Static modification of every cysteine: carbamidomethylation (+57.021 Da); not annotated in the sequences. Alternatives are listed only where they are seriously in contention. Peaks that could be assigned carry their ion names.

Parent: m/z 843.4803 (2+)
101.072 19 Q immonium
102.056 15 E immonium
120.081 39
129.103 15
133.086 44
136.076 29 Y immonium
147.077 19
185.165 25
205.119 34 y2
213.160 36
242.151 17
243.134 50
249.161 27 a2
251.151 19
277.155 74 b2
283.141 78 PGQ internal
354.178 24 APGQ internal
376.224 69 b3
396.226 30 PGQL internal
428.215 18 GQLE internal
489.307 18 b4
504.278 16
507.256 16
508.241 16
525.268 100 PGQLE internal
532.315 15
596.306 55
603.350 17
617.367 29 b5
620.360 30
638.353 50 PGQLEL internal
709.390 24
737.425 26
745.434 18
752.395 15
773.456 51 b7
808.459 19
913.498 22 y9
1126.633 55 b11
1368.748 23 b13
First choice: YLVLQGVAPGQLELVS
Conf.: near certain
Modified residues: none | Elemental formula: C78H128N18O23 | Calculated monoisotopic mass: 1684.9400 Da | Mass error: +3.6 ppm | Share of listed intensity explained: 59% | Bond coverage: 8 of 15 | Measured neutral mass: 1684.946 Da | Order not fixed by the main ion series: Y1-L2, G6-V7, A8-Q11, L12-E13, V15-S16

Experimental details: Protease for the digest: trypsin. MS instrument: Q Exactive | fragmentation: HCD.